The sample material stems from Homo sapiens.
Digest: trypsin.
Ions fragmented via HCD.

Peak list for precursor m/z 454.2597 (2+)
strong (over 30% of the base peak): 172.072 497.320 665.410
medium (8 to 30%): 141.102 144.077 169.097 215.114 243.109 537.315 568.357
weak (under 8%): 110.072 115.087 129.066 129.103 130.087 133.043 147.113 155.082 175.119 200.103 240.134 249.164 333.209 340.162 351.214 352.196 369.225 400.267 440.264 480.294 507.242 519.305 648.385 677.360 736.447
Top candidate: (carb)-GAAPAPPRK
Confidence in the match: secure, 99%
Could also be: none in contention
Elemental formula: C39H66N14O11
Precursor error: +1.4 ppm
Share of listed intensity explained: 90%
Cleavages seen: 6 of 8
Organism: Homo sapiens
Stretches of unproven order: G1-A2, P7-R8
Peak assignments:
| m/z | ion |
|---|---|
| 147.113 | y1 |
| 400.267 | y3 |
| 497.320 | y4 |
| 249.164 | y4^2 |
| 568.357 | y5 |
| 665.410 | y6 |
| 333.209 | y6^2 |
| 736.447 | y7 |
| 172.072 | b2 |
| 243.109 | b3 |
| 340.162 | b4 |
| 129.103 | y1-18 |
| 130.087 | y1-17 |
| 480.294 | y4-17 |
| 648.385 | y6-17 |
| 144.077 | a2 |
| 215.114 | a3 |
| 141.102 | AP-28 internal |
| 169.097 | AP internal |
| 240.134 | AAP internal |
| 351.214 | PPR internal |
| 519.305 | PAPPR internal |